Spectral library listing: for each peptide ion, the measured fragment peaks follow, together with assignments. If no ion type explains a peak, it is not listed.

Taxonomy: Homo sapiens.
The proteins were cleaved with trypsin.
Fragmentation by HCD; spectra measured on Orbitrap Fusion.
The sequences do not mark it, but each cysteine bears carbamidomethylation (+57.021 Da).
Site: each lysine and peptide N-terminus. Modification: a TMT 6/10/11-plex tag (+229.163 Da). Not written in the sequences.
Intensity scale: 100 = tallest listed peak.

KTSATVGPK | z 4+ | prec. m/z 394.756
mz: 947.585, int: 4 b5
mz: 846.543, int: 3 b4
mz: 629.419, int: 2 y4
mz: 552.346, int: 6 b7++
mz: 530.349, int: 33 y3
mz: 523.835, int: 5 b6++
mz: 514.828, int: 2 b6-H2O++
mz: 513.326, int: 2 y3-NH3
mz: 512.339, int: 2 y3-H2O
mz: 474.299, int: 68 b5++
mz: 473.328, int: 38 y2
mz: 465.294, int: 34 b5-H2O++
mz: 423.776, int: 46 b4++
mz: 388.257, int: 26 b3++
mz: 379.254, int: 2 b3-H2O++
mz: 376.275, int: 100 y1
mz: 344.741, int: 4 b2++
mz: 265.678, int: 7 y3++
mz: 237.168, int: 43 y2++
mz: 230.170, int: 36 cleaved tag
mz: 155.081, int: 5 internal GP
Match confidence: near certain

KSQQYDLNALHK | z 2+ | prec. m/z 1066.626
mz: 1756.971, int: 27 b11
mz: 1728.986, int: 7 a11
mz: 1619.914, int: 54 b10
mz: 1602.881, int: 6 b10-NH3
mz: 1591.925, int: 10 a10
mz: 1545.826, int: 32 y11
mz: 1506.833, int: 45 b9
mz: 1478.839, int: 10 a9
mz: 1458.797, int: 7 y10
mz: 1441.766, int: 5 y10-NH3
mz: 1435.795, int: 36 b8
mz: 1407.792, int: 4 a8
mz: 1330.729, int: 11 y9
mz: 1321.754, int: 17 b7
mz: 1313.699, int: 6 y9-NH3
mz: 1208.667, int: 100 b6
mz: 1202.674, int: 17 y8
mz: 1191.637, int: 3 b6-NH3
mz: 1093.642, int: 17 b5
mz: 1058.117, int: 82 prec-NH3++
mz: 1057.619, int: 49 prec-H2O++
mz: 1039.610, int: 19 y7
mz: 1021.602, int: 4 y7-H2O
mz: 930.579, int: 21 b4
mz: 924.584, int: 73 y6
mz: 902.584, int: 5 a4
mz: 878.991, int: 13 b11++
mz: 811.502, int: 15 y5
mz: 810.462, int: 23 b10++
mz: 802.520, int: 13 b3
mz: 794.473, int: 5 y5-NH3
mz: 774.523, int: 6 a3
mz: 753.921, int: 39 b9++
mz: 718.402, int: 25 b8++
mz: 697.456, int: 21 y4
mz: 674.461, int: 12 b2
mz: 661.380, int: 3 b7++
mz: 646.464, int: 4 a2
mz: 626.419, int: 30 y3
mz: 604.838, int: 13 b6++
mz: 587.429, int: 44 b1
mz: 559.434, int: 12 a1
mz: 513.335, int: 97 y2
mz: 495.324, int: 3 y2-H2O
mz: 376.276, int: 82 y1
mz: 230.170, int: 71 cleaved tag
mz: 110.071, int: 10 imm. H
Match confidence: near certain

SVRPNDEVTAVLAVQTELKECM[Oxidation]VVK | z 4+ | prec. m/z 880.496
mz: 1581.893, int: 2 b13
mz: 1510.833, int: 3 b12
mz: 1397.760, int: 4 b11
mz: 1311.240, int: 2 y19++
mz: 1298.691, int: 5 b10
mz: 1126.603, int: 3 b8
mz: 1111.141, int: 3 y15++
mz: 1079.136, int: 4 y15-CH4SO++
mz: 1061.604, int: 8 y14++
mz: 1029.606, int: 10 y14-CH4SO++
mz: 1011.534, int: 5 b17-NH3++
mz: 1011.052, int: 3 b17-H2O++
mz: 1010.522, int: 5 y6
mz: 1005.066, int: 11 y13++
mz: 973.064, int: 16 y13-CH4SO++
mz: 969.549, int: 8 y12++
mz: 946.524, int: 6 b16-H2O++
mz: 937.546, int: 11 y12-CH4SO++
mz: 920.512, int: 14 y11++ 13C
mz: 920.009, int: 7 y11++
mz: 905.007, int: 5 b15++
mz: 888.009, int: 10 y11-CH4SO++
mz: 876.746, int: 12 prec-NH3++++ 13C2
mz: 876.495, int: 11 prec-NH3++++ 13C
mz: 876.242, int: 6 prec-NH3++++
mz: 864.995, int: 83 prec-CH4SO++++ 13C2
mz: 864.745, int: 100 prec-CH4SO++++ 13C
mz: 864.495, int: 48 prec-CH4SO++++
mz: 855.980, int: 9 y10++
mz: 841.480, int: 8 b14++ 13C
mz: 840.977, int: 7 b14++
mz: 837.153, int: 3 b19+++
mz: 823.978, int: 10 y10-CH4SO++
mz: 817.486, int: 3 y5-CH4SO
mz: 791.445, int: 32 b13++
mz: 755.925, int: 26 b12++
mz: 740.939, int: 4 y8++
mz: 708.937, int: 4 y8-CH4SO++
mz: 699.383, int: 35 b11++
mz: 684.393, int: 3 y7++
mz: 657.452, int: 4 y4-CH4SO
mz: 649.849, int: 28 b10++
mz: 614.330, int: 7 b9++
mz: 574.412, int: 6 y3
mz: 563.805, int: 4 b8++
mz: 514.773, int: 5 b7++ 13C
mz: 514.273, int: 4 b7++
mz: 475.344, int: 10 y2
mz: 449.751, int: 13 b6++
mz: 376.276, int: 16 y1
mz: 230.170, int: 12 cleaved tag
Match confidence: near certain